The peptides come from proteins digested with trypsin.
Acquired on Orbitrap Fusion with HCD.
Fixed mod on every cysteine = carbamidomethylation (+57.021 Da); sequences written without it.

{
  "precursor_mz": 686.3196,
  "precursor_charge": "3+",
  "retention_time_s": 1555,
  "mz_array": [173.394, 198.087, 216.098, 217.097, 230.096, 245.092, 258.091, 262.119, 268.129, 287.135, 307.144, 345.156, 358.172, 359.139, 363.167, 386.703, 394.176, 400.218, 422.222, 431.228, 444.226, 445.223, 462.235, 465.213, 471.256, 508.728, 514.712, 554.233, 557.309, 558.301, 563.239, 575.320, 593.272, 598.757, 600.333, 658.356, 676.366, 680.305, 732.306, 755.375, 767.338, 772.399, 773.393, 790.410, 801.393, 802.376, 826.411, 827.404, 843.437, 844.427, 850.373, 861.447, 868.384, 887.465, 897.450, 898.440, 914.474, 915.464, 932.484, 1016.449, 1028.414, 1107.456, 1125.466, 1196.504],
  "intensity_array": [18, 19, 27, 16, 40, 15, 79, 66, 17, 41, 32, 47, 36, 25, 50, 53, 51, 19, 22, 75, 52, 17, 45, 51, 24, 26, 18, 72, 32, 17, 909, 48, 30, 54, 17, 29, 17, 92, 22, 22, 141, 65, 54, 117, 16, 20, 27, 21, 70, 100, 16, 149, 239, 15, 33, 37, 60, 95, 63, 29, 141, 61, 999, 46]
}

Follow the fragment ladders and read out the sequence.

The precursor at m/z 686.3196 with charge 3+ has a neutral mass of 2055.937 Da.

y series read C-terminus first; origin at water plus a proton (19.018):
y2 307.144: +288.126 = possibly C(+57.02) + K (order not shown)
y3 394.176: +87.032 = S
y4 465.213: +71.037 = A
y5 593.272: +128.059 = Q
y6 680.305: +87.033 = S
y7 767.338: +87.033 = S
y8 868.384: +101.046 = T
y9 1028.414: +160.030 = C(+57.02)
y10 1125.466: +97.052 = P
y11 1196.504: +71.038 = A
From the last y ion up to MH+: 860.44 = a gap that this step does not resolve

b ladder as read from the N-terminus, with a proton (1.007) as the base:
b2 262.119: +261.112 = possibly F + N (order not shown)
b3 363.167: +101.048 = T
b4 462.235: +99.068 = V
b5 575.320: +113.085 = L/I
b6 676.366: +101.046 = T
b7 790.410: +114.044 = N
b8 861.447: +71.037 = A
b9 932.484: +71.037 = A

Combined: <261.112>TVLTNAAPCTSSQAS<288.126>. These steps give only the mass of each gap. L is written for L/I.

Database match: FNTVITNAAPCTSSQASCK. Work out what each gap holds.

FN accounts for the 261.112 gap (calc. 261.111).
C[+57.0215]K accounts for the 288.126 gap (calc. 288.126).
Peptide mass: 2055.935 Da (calculated).

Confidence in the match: 0.99
Fragment matches: 198.087 = internal NT-H2O, 216.098 = internal NT, 230.096 = internal PC-CO, 245.092 = b2-NH3, 258.091 = internal PC, 262.119 = b2, 287.135 = internal TNA, 307.144 = y2, 345.156 = b3-H2O, 358.172 = internal TNAA, 359.139 = internal PCT, 363.167 = b3, 394.176 = y3, 400.218 = internal ITNA, 444.226 = b4-H2O, 462.235 = b4, 465.213 = y4, 514.712 = y9^2, 554.233 = y10-H2O^2, 557.309 = b5-H2O, 563.239 = y10^2, 575.320 = b5, 593.272 = y5, 598.757 = y11^2, 658.356 = b6-H2O, 676.366 = b6, 680.305 = y6, 767.338 = y7, 772.399 = b7-H2O, 790.410 = b7, 843.437 = b8-H2O, 844.427 = b8-NH3, 850.373 = y8-H2O, 861.447 = b8, 868.384 = y8, 914.474 = b9-H2O, 915.464 = b9-NH3, 932.484 = b9, 1028.414 = y9, 1107.456 = y10-H2O, 1125.466 = y10, 1196.504 = y11